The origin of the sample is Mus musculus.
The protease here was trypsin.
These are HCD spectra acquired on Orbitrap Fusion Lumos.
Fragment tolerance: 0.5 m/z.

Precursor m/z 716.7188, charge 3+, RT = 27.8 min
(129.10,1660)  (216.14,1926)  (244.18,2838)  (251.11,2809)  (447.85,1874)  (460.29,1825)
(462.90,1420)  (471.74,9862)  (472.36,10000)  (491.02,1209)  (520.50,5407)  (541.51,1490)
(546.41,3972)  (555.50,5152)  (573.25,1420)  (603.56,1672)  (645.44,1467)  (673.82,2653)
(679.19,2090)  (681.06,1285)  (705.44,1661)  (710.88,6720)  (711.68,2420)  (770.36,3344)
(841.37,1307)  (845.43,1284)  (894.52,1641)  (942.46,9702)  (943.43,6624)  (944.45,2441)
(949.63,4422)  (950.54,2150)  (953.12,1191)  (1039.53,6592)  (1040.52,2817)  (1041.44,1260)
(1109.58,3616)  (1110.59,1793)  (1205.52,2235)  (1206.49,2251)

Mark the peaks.
y2 +PK	244.18
y4 +EV	472.36
y7 +PNS	770.36
y8 +A	841.37
y9 +T	942.46
y9²⁺	471.74
y10 +P	1039.53
y10²⁺	520.50
y18²⁺	949.63
y19³⁺ +H	679.19
b2 +IH	251.11
b8	894.52
b8²⁺	447.85
b10 +SQ	1109.58
b10²⁺	555.50
b11 +P	1206.49
b13³⁺ +TA	460.29
b18²⁺	953.12
y1-H2O	129.10
b10-H2O²⁺	546.41
b12-H2O²⁺	645.44
b13-H2O²⁺	681.06
precursor-H2O³⁺	710.88
y9 M+1	943.43
y10 M+1	1040.52
b10 M+1	1110.59

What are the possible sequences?
IHSTRSLVSQPTAPNSEVPK
Conf.: 99%

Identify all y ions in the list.
y2, y4, y7, y8, y9, y10, y18 and y19.